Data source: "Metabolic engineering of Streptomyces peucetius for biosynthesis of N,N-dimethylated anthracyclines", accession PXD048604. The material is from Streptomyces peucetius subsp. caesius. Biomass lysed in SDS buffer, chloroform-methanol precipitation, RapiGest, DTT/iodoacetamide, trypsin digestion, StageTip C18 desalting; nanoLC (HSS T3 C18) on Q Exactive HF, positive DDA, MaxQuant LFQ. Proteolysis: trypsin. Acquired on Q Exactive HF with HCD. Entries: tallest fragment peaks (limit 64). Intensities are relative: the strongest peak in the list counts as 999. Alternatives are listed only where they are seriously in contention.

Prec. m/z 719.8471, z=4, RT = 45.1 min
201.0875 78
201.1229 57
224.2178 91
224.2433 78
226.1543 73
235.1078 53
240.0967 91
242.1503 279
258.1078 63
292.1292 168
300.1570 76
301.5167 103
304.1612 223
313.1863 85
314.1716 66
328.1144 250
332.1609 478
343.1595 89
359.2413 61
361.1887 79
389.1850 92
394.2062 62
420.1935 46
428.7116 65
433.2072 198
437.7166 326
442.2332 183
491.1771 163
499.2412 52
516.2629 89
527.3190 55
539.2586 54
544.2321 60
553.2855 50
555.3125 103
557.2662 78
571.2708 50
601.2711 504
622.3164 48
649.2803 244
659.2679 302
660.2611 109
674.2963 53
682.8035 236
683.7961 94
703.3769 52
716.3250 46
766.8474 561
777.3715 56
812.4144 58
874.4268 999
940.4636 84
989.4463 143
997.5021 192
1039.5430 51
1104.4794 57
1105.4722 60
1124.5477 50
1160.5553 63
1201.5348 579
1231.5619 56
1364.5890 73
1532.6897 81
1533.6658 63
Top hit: AAVAELQEQGYALPAYPDDPKTDEER, probability 0.99
Precursor mass error: +2.8 ppm
Matched intensity: 82%
Cleavages seen: 18 of 25
Measured neutral mass: 2875.359 Da
Order not shown by the fragments: A1-V3, Q7-E8, A12-L13, P14-A15, T22-D23, E25-R26
Fragment assignments:
201.0875 78 AE internal
201.1229 57 n/a
224.2178 91 n/a
224.2433 78 n/a
226.1543 73 PK internal
235.1078 53 YA internal
240.0967 91 QE-H2O internal
242.1503 279 b3
258.1078 63 QE internal
292.1292 168 GYA internal
300.1570 76 VAE internal
301.5167 103 n/a
304.1612 223 y2
313.1863 85 b4
314.1716 66 AEL internal
328.1144 250 PDD internal
332.1609 478 PAY internal
343.1595 89 n/a
359.2413 61 n/a
361.1887 79 n/a
389.1850 92 y6^2+
394.2062 62 n/a
420.1935 46 n/a
428.7116 65 y7-H2O^2+
433.2072 198 y3
437.7166 326 y7^2+
442.2332 183 b5
491.1771 163 YPDD internal
499.2412 52 n/a
516.2629 89 n/a
527.3190 55 a6
539.2586 54 n/a
544.2321 60 y9-NH3^2+
553.2855 50 n/a
555.3125 103 b6
557.2662 78 n/a
571.2708 50 PKTDE internal
601.2711 504 y10^2+
622.3164 48 n/a
649.2803 244 y5
659.2679 302 PAYPDD internal
660.2611 109 n/a
674.2963 53 y11-NH3^2+
682.8035 236 y11^2+
683.7961 94 n/a
703.3769 52 n/a
716.3250 46 n/a
766.8474 561 y13^2+
777.3715 56 y6
812.4144 58 b8
874.4268 999 y7
940.4636 84 b9
989.4463 143 y8
997.5021 192 b10
1039.5430 51 n/a
1104.4794 57 y9
1105.4722 60 n/a
1124.5477 50 n/a
1160.5553 63 b11
1201.5348 579 y10
1231.5619 56 n/a
1364.5890 73 y11
1532.6897 81 y13
1533.6658 63 n/a